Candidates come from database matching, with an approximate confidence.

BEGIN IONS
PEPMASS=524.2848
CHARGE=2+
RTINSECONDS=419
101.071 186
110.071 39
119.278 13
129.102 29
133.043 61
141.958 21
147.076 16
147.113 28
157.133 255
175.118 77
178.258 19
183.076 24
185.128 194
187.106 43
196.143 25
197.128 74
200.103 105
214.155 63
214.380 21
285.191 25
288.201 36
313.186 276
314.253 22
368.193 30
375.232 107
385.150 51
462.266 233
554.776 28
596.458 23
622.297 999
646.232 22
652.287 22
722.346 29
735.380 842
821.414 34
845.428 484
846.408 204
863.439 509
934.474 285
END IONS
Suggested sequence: LAQIC[Carbamidomethyl]SSIR
Est. probability: 99%
PTMs: carbamidomethylation on C5
Chemical formula: C43H78N14O14S
Theoretical neutral mass: 1046.5543 Da
Precursor error: +0.7 ppm
Cleavages seen: 8 of 8
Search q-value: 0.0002
Residues whose order the peaks leave open: none
Fragment assignments: 622.30 is y5, 735.38 is y6, 863.44 is y7, 845.43 is y7-H2O, 934.47 is y8, 313.19 is b3, 157.13 is a2, 462.27 is y4, 846.41 is y7-NH3, 185.13 is b2, 101.07 is Q immonium, 375.23 is y3, 200.10 is internal-AQ, 175.12 is y1, 133.04 is C(cam) immonium, 288.20 is y2, 368.19 is y6 2+, 285.19 is a3

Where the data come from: Digestion: trypsin. The instrument in this experiment was Orbitrap Fusion Lumos.